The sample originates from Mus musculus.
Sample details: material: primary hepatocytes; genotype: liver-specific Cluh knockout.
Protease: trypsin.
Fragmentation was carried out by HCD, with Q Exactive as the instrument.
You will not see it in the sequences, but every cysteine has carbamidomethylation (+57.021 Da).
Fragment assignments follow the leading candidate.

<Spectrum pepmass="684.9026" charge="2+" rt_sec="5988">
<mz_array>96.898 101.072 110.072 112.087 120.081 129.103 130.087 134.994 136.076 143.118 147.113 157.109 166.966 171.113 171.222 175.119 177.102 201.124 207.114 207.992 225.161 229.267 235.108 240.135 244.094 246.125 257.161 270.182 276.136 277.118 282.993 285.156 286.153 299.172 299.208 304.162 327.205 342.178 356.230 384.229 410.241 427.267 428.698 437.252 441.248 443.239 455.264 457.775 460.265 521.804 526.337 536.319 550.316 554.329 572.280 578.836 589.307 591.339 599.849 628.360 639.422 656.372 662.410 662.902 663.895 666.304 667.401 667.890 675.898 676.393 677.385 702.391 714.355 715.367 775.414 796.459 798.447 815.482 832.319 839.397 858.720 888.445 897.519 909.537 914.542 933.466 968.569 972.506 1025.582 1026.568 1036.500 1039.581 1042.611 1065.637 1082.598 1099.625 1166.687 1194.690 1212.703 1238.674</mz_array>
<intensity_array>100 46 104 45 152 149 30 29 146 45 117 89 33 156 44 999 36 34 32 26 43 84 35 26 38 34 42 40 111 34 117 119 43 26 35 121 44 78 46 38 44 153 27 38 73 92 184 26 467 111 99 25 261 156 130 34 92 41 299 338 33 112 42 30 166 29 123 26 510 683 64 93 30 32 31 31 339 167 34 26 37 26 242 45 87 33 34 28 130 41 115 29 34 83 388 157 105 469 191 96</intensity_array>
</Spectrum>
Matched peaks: 175.119 y1 +R, 304.162 y2 +E, 460.265 y3 +R, 589.307 y4 +E, 702.391 y5 +L, 815.482 y6 +L, 914.542 y7 +V, 457.775 y7(2+), 1042.611 y9 +GA, 521.804 y9(2+), 1099.625 y10 +G, 550.316 y10(2+), 599.849 y11(2+) +V, 628.360 y12(2+) +G, 171.113 b2 +LG, 270.182 b3 +V, 327.205 b4 +G, 384.229 b5 +G, 455.264 b6 +A, 554.329 b7 +V, 909.537 b10 +LLE, 1065.637 b11 +R, 1194.690 b12 +E, 157.109 y1-18, 286.153 y2-18, 443.239 y3-17, 572.280 y4-17, 798.447 y6-17, 897.519 y7-17, 1025.582 y9-17, 1082.598 y10-17, 591.339 y11-17(2+), 1238.674 y12-17, 437.252 b6-18, 536.319 b7-18, 143.118 a2, 299.208 a4, 356.230 a5, 427.267 a6, 526.337 a7, 1166.687 a12, 675.898 p-18(2+), 676.393 p-17(2+), 285.156 internal VGGA, 112.087 imm(R-17)
Peptide call: LGVGGAVLLERER [very strong, 99%]
PTMs: none | Molecular formula: C59H105N19O18 | Monoisotopic mass: 1367.7885 Da | Intensity explained: 71% | Bonds covered: 12 of 12 | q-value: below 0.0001 | Protein match: Sarcosine dehydrogenase, mitochondrial (Sardh, Q99LB7) | Position in protein: 89-101 | Residues the ladder does not order: none